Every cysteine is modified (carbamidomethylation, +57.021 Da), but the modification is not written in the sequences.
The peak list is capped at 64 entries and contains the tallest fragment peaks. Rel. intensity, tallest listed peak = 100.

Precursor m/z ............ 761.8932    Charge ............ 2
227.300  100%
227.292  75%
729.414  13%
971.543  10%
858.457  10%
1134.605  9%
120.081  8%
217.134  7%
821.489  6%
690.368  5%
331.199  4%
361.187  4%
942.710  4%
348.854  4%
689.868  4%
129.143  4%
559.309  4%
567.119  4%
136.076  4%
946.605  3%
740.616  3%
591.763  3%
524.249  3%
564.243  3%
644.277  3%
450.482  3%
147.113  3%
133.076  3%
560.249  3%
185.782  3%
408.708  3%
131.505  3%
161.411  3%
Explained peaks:
mz,ion
147.113,y1
331.199,y3
559.309,y5
729.414,y7
858.457,y8
971.543,y9
1134.605,y10
689.868,y12^2
120.081,F immonium
136.076,Y immonium
690.368,y12^2 M+1
Leading candidate: SGPFYLEGLDLSPK, secure
Monoisotopic mass: 1521.7715 Da
Error: +0.2 ppm
Bond coverage: 8 of 13
From protein: Atrial natriuretic peptide receptor 2 (NPR2, P20594)
Residues: 721-734
Precursor neutral mass: 1521.772 Da
Residues the ladder does not order: S1-G2, P3-F4, G8-L9, D10-L11, S12-P13

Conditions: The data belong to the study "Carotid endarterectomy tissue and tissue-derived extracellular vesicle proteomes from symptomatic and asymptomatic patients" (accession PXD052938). The sample was prepared from Homo sapiens. Protease: trypsin. Instrument = Orbitrap Exploris 480; fragmentation = HCD.